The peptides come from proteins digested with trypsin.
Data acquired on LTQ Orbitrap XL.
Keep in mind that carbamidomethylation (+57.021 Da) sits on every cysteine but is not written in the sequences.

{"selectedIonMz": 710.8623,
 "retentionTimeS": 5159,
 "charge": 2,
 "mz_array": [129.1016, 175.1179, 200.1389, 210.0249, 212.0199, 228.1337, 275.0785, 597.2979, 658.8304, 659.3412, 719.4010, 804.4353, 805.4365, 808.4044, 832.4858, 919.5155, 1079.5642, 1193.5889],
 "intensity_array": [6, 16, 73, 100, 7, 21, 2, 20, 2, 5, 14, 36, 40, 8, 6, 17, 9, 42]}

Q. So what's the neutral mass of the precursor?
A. 1419.710 Da, where the mass equals 2 times (m/z − 1.00728).

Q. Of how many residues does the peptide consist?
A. It contains 12 residues.

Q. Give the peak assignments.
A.
175.1179 y1+
200.1389 a2+
228.1337 b2+
275.0785 internal NC
597.2979 y10++
719.4010 y6+
832.4858 y7+
919.5155 y8+
1193.5889 y10+

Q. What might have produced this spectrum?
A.
1. NINCSISESLKR, probability 99%

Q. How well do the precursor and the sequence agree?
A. The calculated m/z comes out at 710.8643, for an error of -2.8 ppm.